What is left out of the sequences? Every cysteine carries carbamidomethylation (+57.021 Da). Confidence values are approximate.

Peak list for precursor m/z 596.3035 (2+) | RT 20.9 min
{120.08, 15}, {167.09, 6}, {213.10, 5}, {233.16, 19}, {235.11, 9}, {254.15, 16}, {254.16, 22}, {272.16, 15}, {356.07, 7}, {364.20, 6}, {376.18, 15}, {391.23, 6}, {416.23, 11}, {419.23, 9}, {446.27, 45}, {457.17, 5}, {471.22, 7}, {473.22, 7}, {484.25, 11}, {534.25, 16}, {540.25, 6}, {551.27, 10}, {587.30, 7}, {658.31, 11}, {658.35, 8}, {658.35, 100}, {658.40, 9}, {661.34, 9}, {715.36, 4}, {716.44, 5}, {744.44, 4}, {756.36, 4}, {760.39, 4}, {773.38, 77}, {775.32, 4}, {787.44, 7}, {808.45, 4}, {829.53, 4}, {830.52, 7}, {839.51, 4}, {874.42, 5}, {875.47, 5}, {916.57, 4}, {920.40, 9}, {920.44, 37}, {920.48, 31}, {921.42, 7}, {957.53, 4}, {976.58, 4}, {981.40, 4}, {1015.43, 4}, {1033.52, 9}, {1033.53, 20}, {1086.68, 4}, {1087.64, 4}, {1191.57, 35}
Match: ASLFDPDSALR (prob. 99%)
Mods: none; Theoretical neutral mass: 1190.5932 Da; Precursor mass error: -0.6 ppm; Matched intensity: 52%; Cleavages seen: 5 of 10; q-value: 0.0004; Observed mass: 1190.592 Da; Order not fixed by the main ion series: A1-S2, P6-D7, S8-R11
Peak assignments:
mz,ion
658.35,y6
773.38,y7
446.27,y4
920.44,y8
1033.53,y9
534.25,b5
254.15,b3-H2O
120.08,Imm-F
272.16,b3
376.18,int LFD
419.23,b4
587.30,prec-H2O(2+)
391.23,a4
756.36,y7-NH3

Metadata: Proteins were digested with trypsin. Instrument | TripleTOF 5600.